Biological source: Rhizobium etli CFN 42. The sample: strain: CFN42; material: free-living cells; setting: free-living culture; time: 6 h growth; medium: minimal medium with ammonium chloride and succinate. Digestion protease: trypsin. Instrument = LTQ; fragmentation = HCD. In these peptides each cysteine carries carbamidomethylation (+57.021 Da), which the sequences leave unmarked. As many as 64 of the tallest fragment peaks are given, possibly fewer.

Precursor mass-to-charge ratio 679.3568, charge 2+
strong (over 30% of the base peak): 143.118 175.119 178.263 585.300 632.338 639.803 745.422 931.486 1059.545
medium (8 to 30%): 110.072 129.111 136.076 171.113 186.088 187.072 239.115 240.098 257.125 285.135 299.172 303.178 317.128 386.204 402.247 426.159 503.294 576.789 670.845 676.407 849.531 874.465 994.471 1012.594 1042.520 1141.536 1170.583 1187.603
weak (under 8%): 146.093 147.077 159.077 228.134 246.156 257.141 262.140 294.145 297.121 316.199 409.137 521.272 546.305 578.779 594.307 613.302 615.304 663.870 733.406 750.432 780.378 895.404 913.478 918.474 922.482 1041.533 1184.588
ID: AVQQGEIETVGAR (confident, 99%)
Modified residues: none; Molecular formula: C56H96N18O21; Error: -0.5 ppm; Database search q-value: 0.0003; From protein: DNA-binding transcriptional regulator NtrC (tacA, Q2K4D2); Position in protein: 268-280; Organism: Rhizobium etli; Neutral mass: 1356.699 Da
Peak identities: a2 (143.118), internal-GE-CO (159.077), b2 (171.113), y1 (175.119), internal-QG (186.088), internal-GE (187.072), internal-VQ (228.134), y2 (246.156), internal-QQ (257.125), b3 (299.172), y3 (303.178), y4 (402.247), y5 (503.294), y10-H2O^2 (521.272), y11-H2O^2 (585.300), y11^2 (594.307), y6 (632.338), p-NH3^2 (670.845), y7 (745.422), y8 (874.465), y9-H2O (913.478), y9 (931.486), y10-H2O (1041.533), y10-NH3 (1042.520), y10 (1059.545), y11-NH3 (1170.583), y11 (1187.603)